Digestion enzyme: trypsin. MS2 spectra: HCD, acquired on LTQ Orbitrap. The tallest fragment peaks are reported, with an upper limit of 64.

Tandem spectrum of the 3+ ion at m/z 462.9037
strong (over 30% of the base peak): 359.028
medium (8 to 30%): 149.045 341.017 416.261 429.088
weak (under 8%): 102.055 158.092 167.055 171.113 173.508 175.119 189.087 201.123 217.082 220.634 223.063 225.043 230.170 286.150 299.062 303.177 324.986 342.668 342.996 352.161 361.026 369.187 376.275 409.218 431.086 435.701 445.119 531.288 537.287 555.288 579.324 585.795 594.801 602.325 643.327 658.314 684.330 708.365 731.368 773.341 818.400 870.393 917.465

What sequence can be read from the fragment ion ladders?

Neutral mass 1385.689 Da (precursor m/z 462.9037, 3+).

For the y series, read from the C-terminus and start from water plus a proton (19.018):
y1 175.119: +156.101 = R
y2 303.177: +128.058 = Q
y3 416.261: +113.084 = L/I
y4 531.288: +115.027 = D
y5 602.325: +71.037 = A
y6 731.368: +129.043 = E
y7 818.400: +87.032 = S
y8 917.465: +99.065 = V
From the last y ion up to MH+: 469.23 = an open gap

Sequence with mass gaps: [gap 469.23]VSEADLQR. Mass does not tell L from I, so L stands for either.

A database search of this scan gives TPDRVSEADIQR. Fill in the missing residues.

- TPDR: calculated 469.228, observed 469.23
The whole peptide comes to 1385.690 Da, against 1385.689 measured.

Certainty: 99%
Ions assigned:
102.055: E immonium
158.092: y1-NH3
171.113: a2
175.119: y1
286.150: y2-NH3
303.177: y2
416.261: y3
531.288: y4
537.287: y9^2
585.795: y10-H2O^2
594.801: y10^2
602.325: y5
643.327: y11^2
731.368: y6
818.400: y7
917.465: y8